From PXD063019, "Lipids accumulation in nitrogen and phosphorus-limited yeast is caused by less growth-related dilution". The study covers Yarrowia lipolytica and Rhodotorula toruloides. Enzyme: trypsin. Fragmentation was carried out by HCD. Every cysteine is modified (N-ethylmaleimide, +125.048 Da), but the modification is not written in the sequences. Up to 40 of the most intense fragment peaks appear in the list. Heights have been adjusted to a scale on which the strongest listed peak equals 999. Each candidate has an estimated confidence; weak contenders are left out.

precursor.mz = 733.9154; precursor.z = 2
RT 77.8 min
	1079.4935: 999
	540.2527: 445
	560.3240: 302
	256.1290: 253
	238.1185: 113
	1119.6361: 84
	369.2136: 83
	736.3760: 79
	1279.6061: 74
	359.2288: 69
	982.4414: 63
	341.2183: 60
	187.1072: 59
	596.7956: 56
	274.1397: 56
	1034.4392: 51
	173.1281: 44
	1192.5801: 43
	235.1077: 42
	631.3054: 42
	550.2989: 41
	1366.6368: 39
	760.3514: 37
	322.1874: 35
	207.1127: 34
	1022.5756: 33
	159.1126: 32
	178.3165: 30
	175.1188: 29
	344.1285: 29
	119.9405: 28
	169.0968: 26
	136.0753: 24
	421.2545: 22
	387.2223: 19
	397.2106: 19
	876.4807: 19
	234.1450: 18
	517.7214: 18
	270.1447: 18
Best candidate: SFLPPLEPTQLPK
Match probability: 0.90
PTMs: none | Monoisotopic mass: 1465.8181 Da | Backbone bonds with an ion: 3 of 12 | Residues the ladder does not order: S1-F2, P5-K13
Annotated peaks: a2 (207.1127), b2 (235.1077), y10(2+) (560.3240), y9 (1022.5756), y10 (1119.6361)